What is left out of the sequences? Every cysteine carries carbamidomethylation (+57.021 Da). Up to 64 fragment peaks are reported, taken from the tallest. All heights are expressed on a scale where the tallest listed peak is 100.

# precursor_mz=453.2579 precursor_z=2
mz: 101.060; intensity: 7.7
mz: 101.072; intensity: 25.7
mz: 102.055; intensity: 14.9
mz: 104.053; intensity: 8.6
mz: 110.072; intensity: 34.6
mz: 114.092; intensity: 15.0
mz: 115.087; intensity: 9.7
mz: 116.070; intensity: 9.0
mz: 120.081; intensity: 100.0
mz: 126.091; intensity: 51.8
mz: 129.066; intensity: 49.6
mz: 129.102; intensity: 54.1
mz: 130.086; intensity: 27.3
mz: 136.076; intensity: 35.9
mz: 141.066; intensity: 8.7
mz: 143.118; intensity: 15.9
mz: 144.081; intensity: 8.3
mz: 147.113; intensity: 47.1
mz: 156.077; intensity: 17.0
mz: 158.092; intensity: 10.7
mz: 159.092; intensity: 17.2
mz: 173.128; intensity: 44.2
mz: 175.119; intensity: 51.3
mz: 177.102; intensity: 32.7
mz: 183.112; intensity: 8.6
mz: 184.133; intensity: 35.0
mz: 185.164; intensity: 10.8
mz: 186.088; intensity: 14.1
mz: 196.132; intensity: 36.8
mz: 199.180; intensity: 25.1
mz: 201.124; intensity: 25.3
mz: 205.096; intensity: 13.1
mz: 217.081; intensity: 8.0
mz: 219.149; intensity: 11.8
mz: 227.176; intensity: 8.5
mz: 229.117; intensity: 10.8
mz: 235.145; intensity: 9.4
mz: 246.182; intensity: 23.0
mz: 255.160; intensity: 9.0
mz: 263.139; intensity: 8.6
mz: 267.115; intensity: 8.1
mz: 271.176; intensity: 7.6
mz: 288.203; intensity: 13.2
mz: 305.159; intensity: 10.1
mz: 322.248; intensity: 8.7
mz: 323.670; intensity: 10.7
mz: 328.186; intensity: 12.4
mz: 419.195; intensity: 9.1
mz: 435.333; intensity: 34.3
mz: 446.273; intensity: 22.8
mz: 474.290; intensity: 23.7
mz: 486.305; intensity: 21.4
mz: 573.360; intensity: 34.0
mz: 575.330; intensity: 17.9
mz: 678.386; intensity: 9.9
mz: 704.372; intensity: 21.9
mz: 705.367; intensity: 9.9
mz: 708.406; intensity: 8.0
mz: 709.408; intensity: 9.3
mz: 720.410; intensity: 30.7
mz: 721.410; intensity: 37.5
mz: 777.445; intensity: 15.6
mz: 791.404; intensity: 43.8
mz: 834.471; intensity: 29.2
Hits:
- AGGFVDIVK, probability 0.99
PTMs: none | Theoretical neutral mass: 904.5018 Da | Bonds covered: 7 of 8 | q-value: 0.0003 | Protein: Ankyrin repeat and KH domain-containing protein 1 (ANKHD1, Q8IWZ3) | Neutral mass: 904.501 Da | Residues whose order the peaks leave open: D6-I7
Assignments:
mz: 101.060; intensity: 7.7; annotation: ?
mz: 101.072; intensity: 25.7; annotation: a2
mz: 102.055; intensity: 14.9; annotation: ?
mz: 104.053; intensity: 8.6; annotation: ?
mz: 110.072; intensity: 34.6; annotation: ?
mz: 114.092; intensity: 15.0; annotation: ?
mz: 115.087; intensity: 9.7; annotation: ?
mz: 116.070; intensity: 9.0; annotation: ?
mz: 120.081; intensity: 100.0; annotation: imm F
mz: 126.091; intensity: 51.8; annotation: ?
mz: 129.066; intensity: 49.6; annotation: b2
mz: 129.102; intensity: 54.1; annotation: y1-H2O
mz: 130.086; intensity: 27.3; annotation: y1-NH3
mz: 136.076; intensity: 35.9; annotation: ?
mz: 141.066; intensity: 8.7; annotation: ?
mz: 143.118; intensity: 15.9; annotation: ?
mz: 144.081; intensity: 8.3; annotation: ?
mz: 147.113; intensity: 47.1; annotation: y1
mz: 156.077; intensity: 17.0; annotation: ?
mz: 158.092; intensity: 10.7; annotation: a3
mz: 159.092; intensity: 17.2; annotation: ?
mz: 173.128; intensity: 44.2; annotation: ?
mz: 175.119; intensity: 51.3; annotation: ?
mz: 177.102; intensity: 32.7; annotation: ?
mz: 183.112; intensity: 8.6; annotation: ?
mz: 184.133; intensity: 35.0; annotation: ?
mz: 185.164; intensity: 10.8; annotation: ?
mz: 186.088; intensity: 14.1; annotation: b3
mz: 196.132; intensity: 36.8; annotation: ?
mz: 199.180; intensity: 25.1; annotation: ?
mz: 201.124; intensity: 25.3; annotation: ?
mz: 205.096; intensity: 13.1; annotation: ?
mz: 217.081; intensity: 8.0; annotation: ?
mz: 219.149; intensity: 11.8; annotation: ?
mz: 227.176; intensity: 8.5; annotation: ?
mz: 229.117; intensity: 10.8; annotation: ?
mz: 235.145; intensity: 9.4; annotation: ?
mz: 246.182; intensity: 23.0; annotation: y2
mz: 255.160; intensity: 9.0; annotation: ?
mz: 263.139; intensity: 8.6; annotation: ?
mz: 267.115; intensity: 8.1; annotation: ?
mz: 271.176; intensity: 7.6; annotation: ?
mz: 288.203; intensity: 13.2; annotation: ?
mz: 305.159; intensity: 10.1; annotation: ?
mz: 322.248; intensity: 8.7; annotation: ?
mz: 323.670; intensity: 10.7; annotation: ?
mz: 328.186; intensity: 12.4; annotation: internal VDI
mz: 419.195; intensity: 9.1; annotation: internal GFVD
mz: 435.333; intensity: 34.3; annotation: ?
mz: 446.273; intensity: 22.8; annotation: ?
mz: 474.290; intensity: 23.7; annotation: y4
mz: 486.305; intensity: 21.4; annotation: ?
mz: 573.360; intensity: 34.0; annotation: y5
mz: 575.330; intensity: 17.9; annotation: ?
mz: 678.386; intensity: 9.9; annotation: ?
mz: 704.372; intensity: 21.9; annotation: ?
mz: 705.367; intensity: 9.9; annotation: ?
mz: 708.406; intensity: 8.0; annotation: ?
mz: 709.408; intensity: 9.3; annotation: ?
mz: 720.410; intensity: 30.7; annotation: ?
mz: 721.410; intensity: 37.5; annotation: ?
mz: 777.445; intensity: 15.6; annotation: y7
mz: 791.404; intensity: 43.8; annotation: ?
mz: 834.471; intensity: 29.2; annotation: y8

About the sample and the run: The biological source of the sample is Homo sapiens. Sample details: strain: SH-SY5Y; material: cells; genotype: TurboID-TDP43 wild type; extract: streptavidin pull-down. Enzyme used for proteolysis: trypsin. These are HCD spectra acquired on Q Exactive.